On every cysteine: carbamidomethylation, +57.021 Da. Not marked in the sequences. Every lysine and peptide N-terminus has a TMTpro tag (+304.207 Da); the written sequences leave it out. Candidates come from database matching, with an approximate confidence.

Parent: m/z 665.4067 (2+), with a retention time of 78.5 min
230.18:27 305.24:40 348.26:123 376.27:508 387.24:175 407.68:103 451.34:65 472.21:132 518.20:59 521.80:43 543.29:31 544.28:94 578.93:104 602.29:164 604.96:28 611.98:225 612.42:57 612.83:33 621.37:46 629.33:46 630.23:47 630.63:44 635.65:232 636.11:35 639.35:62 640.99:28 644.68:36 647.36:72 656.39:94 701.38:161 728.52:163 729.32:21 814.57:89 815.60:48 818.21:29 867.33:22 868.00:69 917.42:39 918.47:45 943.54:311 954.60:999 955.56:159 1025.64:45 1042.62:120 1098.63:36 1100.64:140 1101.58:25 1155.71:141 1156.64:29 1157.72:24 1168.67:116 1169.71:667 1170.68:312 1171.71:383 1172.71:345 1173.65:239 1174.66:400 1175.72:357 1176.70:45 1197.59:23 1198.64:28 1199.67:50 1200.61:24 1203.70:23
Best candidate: APEVIEVLR
Match confidence: firm
Modified residues: only the fixed ones
Molecular formula: C54[13C]7H105N13[15N]2O17
Error: +0.0 ppm
Explained intensity: 41%
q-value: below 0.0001
Protein: Putative thioesterase (KY5_7339, A0A291QLE5)
Species: Streptomyces formicae
Observed mass: 1328.799 Da
Marked peaks:
348.26,a1
376.27,b1
387.24,y3
602.29,b3
612.42,y5-NH3
629.33,y5
656.39,p-H2O(2+)
701.38,b4
728.52,y6
729.32,y6+i
814.57,b5
815.60,b5+i
943.54,b6
954.60,y8
955.56,y8+i
1025.64,b7-NH3
1042.62,b7
1155.71,b8
1156.64,b8+i

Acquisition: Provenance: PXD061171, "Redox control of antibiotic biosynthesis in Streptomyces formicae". The sample analysed here came from Streptomyces formicae. Conditions of this sample: material: whole-cell biomass; medium: SFM agar; time: 5 days growth. The enzyme used for digestion was trypsin. Acquisition: CID on Orbitrap Eclipse. Fragments were measured at unit resolution, so match them within 0.5 m/z.